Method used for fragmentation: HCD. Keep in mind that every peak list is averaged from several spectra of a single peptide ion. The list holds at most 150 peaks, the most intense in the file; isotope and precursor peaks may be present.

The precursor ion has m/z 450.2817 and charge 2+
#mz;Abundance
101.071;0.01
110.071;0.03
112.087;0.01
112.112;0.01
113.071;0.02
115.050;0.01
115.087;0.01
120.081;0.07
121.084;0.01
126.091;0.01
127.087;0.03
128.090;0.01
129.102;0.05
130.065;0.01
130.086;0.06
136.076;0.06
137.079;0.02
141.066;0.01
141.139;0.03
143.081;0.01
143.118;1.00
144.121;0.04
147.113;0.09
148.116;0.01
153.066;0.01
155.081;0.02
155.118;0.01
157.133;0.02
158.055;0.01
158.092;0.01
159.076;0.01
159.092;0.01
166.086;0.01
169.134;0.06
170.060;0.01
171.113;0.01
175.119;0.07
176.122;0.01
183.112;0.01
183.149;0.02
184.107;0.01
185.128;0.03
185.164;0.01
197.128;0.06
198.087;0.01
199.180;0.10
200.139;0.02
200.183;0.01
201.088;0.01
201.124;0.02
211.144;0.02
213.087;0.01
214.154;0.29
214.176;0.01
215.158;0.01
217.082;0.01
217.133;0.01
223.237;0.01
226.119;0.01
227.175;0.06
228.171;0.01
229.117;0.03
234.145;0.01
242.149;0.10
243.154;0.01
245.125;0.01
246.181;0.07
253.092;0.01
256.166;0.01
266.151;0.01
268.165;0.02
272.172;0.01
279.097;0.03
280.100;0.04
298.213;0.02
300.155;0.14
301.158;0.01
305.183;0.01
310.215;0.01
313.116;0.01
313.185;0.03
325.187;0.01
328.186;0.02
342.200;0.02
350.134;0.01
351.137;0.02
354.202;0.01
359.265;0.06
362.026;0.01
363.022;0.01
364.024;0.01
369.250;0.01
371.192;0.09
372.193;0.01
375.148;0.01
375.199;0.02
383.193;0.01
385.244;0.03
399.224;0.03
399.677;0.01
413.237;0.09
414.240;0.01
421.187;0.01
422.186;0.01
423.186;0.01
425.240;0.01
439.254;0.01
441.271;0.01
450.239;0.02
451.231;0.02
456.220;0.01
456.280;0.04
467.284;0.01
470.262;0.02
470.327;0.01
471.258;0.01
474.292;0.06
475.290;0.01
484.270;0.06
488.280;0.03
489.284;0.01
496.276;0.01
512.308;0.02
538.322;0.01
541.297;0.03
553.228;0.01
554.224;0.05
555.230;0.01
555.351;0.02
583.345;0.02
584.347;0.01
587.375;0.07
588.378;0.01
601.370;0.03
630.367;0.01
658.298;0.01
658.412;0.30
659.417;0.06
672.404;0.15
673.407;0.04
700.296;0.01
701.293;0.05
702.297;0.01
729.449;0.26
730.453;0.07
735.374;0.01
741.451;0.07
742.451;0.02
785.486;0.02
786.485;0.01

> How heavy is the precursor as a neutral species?
The expression (m/z − 1.00728) × 2 evaluates to 898.549 Da.

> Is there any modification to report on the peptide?
Yes, this peptide carries carbamidomethylation on the N-terminus.

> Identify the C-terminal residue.
The residue is lysine (K).

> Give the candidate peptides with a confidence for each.
(+57.02)-LAALDLVK - 99%

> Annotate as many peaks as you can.
143.118 is a1 | 658.412 is y6 | 214.154 is a2 | 729.449 is y7 | 300.155 is int(ALD) | 242.149 is b2 | 147.113 is y1 | 413.237 is int(ALDL) | 371.192 is int(AALD) | 246.181 is y2 | 587.375 is y5 | 730.453 is y7 13C | 474.292 is y4 | 659.417 is y6 13C | 130.086 is y1-17 | 359.265 is y3 | 129.102 is y1-18 | 144.121 is a1 13C | 456.280 is y4-18 | 541.297 is b5 | 313.185 is b3 | 185.128 is int(AL) | 229.117 is int(LD) | 157.133 is int(AL-28) | 342.200 is int(LDL) | 328.186 is int(DLV) | 201.124 is int(LD-28) | 215.158 is a2 13C | 256.166 is int(AAL) | 143.081 is int(AA) | 441.271 is precursor-18^2+ | 588.378 is y5 13C | 228.171 is y2-18 | 372.193 is int(AALD) 13C | 115.087 is int(AA-28) | 301.158 is int(ALD) 13C | 243.154 is b2 13C | 414.240 is int(ALDL) 13C | 475.290 is y4 13C | 171.113 is b1 | 148.116 is y1 13C

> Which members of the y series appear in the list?
y1, y2, y3, y4, y5, y6 and y7.

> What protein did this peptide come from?
L-cystine-binding protein TcyJ (tcyJ, P0AEM9), residues 199 to 206.

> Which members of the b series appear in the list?
b1, b2, b3 and b5.

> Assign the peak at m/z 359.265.
That peak, m/z 359.265, is y3: the last 3 residues (LVK), charge 1+.